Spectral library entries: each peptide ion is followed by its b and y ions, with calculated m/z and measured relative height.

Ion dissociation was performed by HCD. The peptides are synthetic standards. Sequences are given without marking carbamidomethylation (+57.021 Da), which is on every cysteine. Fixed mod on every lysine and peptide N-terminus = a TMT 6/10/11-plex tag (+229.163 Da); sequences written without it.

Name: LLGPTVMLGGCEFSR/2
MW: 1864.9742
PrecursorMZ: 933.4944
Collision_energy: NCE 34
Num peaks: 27
175.119 13 y1+
262.151 4 y2+
343.254 100 b1+
409.219 13 y3+
456.338 66 b2+
513.360 40 b3+
538.262 3 y4+
610.413 1 b4+
677.318 1 y12++
711.460 8 b5+
755.314 4 y6+
762.371 1 y14++
810.529 15 b6+
812.336 13 y7+
941.569 16 b7+
1054.653 10 b8+
1056.460 13 y9+
1111.675 3 b9+
1155.529 5 y10+
1168.696 3 b10+
1256.576 3 y11+
1328.727 1 b11+
1353.629 17 y12+
1410.650 34 y13+
1457.769 3 b12+
1523.734 20 y14+
1691.870 2 b14+

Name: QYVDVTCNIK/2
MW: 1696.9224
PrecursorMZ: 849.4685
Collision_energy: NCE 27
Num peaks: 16
358.229 71 b1+
376.276 85 y1+
489.360 18 y2+
521.292 33 b2+
603.403 15 y3+
620.361 38 b3+
735.387 100 b4+
834.456 35 b5+
864.481 40 y5+
935.504 16 b6+
963.549 48 y6+
1078.576 42 y7+
1177.645 27 y8+
1209.577 10 b8+
1322.661 12 b9+
1340.708 30 y9+

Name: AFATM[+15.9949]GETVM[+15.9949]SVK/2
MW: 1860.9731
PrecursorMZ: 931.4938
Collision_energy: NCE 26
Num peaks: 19
301.207 47 b1+
376.276 100 y1+
448.276 42 b2+
475.344 16 y2+
519.313 37 b3+
562.376 26 y3+
620.361 32 b4+
709.412 21 y4+
767.396 21 b5+
808.480 11 y5+
909.528 32 y6+
953.460 21 b7+
1054.508 11 b8+
1095.592 16 y8+
1153.576 21 b9+
1242.627 11 y9+
1414.712 16 y11+
1486.712 21 b12+
1561.780 11 y12+

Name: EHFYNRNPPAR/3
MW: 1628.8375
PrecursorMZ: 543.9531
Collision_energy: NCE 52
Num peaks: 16
175.119 90 y1+
246.156 6 y2+
248.639 16 b2++
322.174 8 b3++
343.209 25 y3+
359.213 78 b1+
403.705 3 b4++
440.262 55 y4+
494.260 3 y8++
496.272 100 b2+
538.777 6 b6++
554.305 12 y5+
595.799 12 b7++
643.340 19 b3+
806.403 3 b4+
920.446 4 b5+

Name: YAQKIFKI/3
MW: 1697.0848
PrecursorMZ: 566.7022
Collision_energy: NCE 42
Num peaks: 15
132.102 5 y1+
393.234 81 b1+
464.271 46 b2+
475.297 65 b4++
489.360 62 y2+
531.839 41 b5++
553.889 20 y5++
592.329 47 b3+
605.373 34 b6++
617.918 21 y6++
636.428 100 y3+
653.437 65 y7++
749.512 57 y4+
949.587 14 b4+
1062.671 8 b5+

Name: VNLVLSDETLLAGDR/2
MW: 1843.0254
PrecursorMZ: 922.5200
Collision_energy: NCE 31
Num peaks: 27
175.119 95 y1+
290.146 4 y2+
329.239 89 b1+
347.167 15 y3+
418.204 18 y4+
443.282 62 b2+
531.289 11 y5+
556.366 80 b3+
644.373 9 y6+
655.434 100 b4+
745.420 28 y7+
768.518 50 b5+
855.550 15 b6+
874.463 74 y8+
970.577 47 b7+
989.490 12 y9+
1076.522 36 y10+
1099.620 13 b8+
1189.606 51 y11+
1200.667 11 b9+
1288.674 32 y12+
1313.751 9 b10+
1401.758 12 y13+
1426.835 7 b11+
1497.873 3 b12+
1515.801 26 y14+
1669.921 5 b14+

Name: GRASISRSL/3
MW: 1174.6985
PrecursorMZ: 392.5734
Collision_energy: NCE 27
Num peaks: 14
132.102 16 y1+
219.134 18 y2+
222.150 45 b2++
257.669 11 b3++
287.192 9 b1+
288.179 5 y5++
301.185 9 b4++
357.727 16 b5++
375.235 5 y3+
401.243 14 b6++
462.267 100 y4+
575.351 27 y5+
662.383 18 y6+
733.420 11 y7+

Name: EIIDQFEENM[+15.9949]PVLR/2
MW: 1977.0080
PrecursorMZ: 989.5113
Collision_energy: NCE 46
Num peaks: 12
175.119 41 y1+
288.203 6 y2+
359.213 100 b1+
387.271 1 y3+
472.297 43 b2+
484.324 21 y4+
585.381 18 b3+
700.408 46 b4+
828.466 23 b5+
1104.578 6 b7+
1233.620 2 b8+
1347.663 1 b9+

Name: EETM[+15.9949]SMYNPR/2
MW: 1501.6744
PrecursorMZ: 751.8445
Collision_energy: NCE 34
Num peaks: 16
175.119 30 y1+
272.172 98 y2+
359.213 100 b1+
386.215 21 y3+
488.255 82 b2+
549.278 16 y4+
589.303 32 b3+
680.318 25 y5+
736.339 12 b4+
767.350 37 y6+
823.370 33 b5+
954.411 30 b6+
1015.434 14 y8+
1117.474 12 b7+
1144.476 12 y9+
1231.517 19 b8+

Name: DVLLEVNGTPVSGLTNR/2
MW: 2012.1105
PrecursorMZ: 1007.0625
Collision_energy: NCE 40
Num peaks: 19
175.119 33 y1+
289.162 3 y2+
345.197 100 b1+
444.266 37 b2+
557.350 28 b3+
560.315 6 y5+
647.347 5 y6+
670.434 19 b4+
799.476 23 b5+
843.468 10 y8+
898.545 7 b6+
1001.537 10 y10+
1115.580 7 y11+
1170.657 5 b9+
1214.649 7 y12+
1343.691 4 y13+
1456.775 5 y14+
1569.859 4 y15+
1668.928 6 y16+

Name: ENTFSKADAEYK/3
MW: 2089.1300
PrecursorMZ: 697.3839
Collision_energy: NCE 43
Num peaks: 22
359.213 100 b1+
376.276 93 y1+
473.256 63 b2+
539.339 83 y2+
574.303 56 b3+
583.335 14 b6++
618.853 10 b7++
641.874 6 y7++
668.382 28 y3+
676.367 81 b8++
685.390 11 y8++
711.885 9 b9++
721.372 35 b4+
739.419 91 y4+
758.924 8 y9++
776.406 24 b10++
808.404 27 b5+
854.446 27 y5+
857.938 4 b11++
866.470 6 y11++
925.483 27 y6+
1351.726 5 b8+

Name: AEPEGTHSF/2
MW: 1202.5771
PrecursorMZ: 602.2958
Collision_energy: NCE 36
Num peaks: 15
166.086 4 y1+
253.118 6 y2+
301.207 10 b1+
390.177 12 y3+
430.250 51 b2+
476.240 17 b7++
491.225 1 y4+
519.756 19 b8++
527.303 4 b3+
548.246 3 y5+
656.345 26 b4+
713.367 40 b5+
774.342 5 y7+
814.414 100 b6+
951.473 2 b7+

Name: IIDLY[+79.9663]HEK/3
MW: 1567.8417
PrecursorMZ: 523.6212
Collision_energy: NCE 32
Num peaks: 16
321.692 91 y3++
343.254 11 b1+
376.276 57 y1+
443.207 28 y4++
456.338 9 b2+
499.749 55 y5++
505.318 100 y2+
532.773 39 b6++
557.263 6 y6++
571.365 76 b3+
597.294 28 b7++
613.805 10 y7++
642.377 32 y3+
684.449 44 b4+
885.407 5 y4+
927.479 40 b5+

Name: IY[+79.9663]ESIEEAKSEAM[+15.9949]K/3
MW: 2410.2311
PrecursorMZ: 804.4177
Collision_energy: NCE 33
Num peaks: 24
343.254 66 b1+
376.276 91 y1+
523.311 12 y2+
584.344 26 y6++
586.284 19 b2+
594.348 31 y3+
619.863 68 y7++
684.384 58 y8++
715.327 24 b3+
723.391 12 y4+
748.905 23 y9++
801.415 100 b9++
810.423 39 y5+
844.931 15 b10++
848.963 14 y11++
909.452 55 b11++
913.484 12 y12++
915.443 16 b5+
944.971 31 b12++
1018.489 25 b13++
1034.999 26 y13++
1044.485 27 b6+
1173.528 36 b7+
1244.565 12 b8+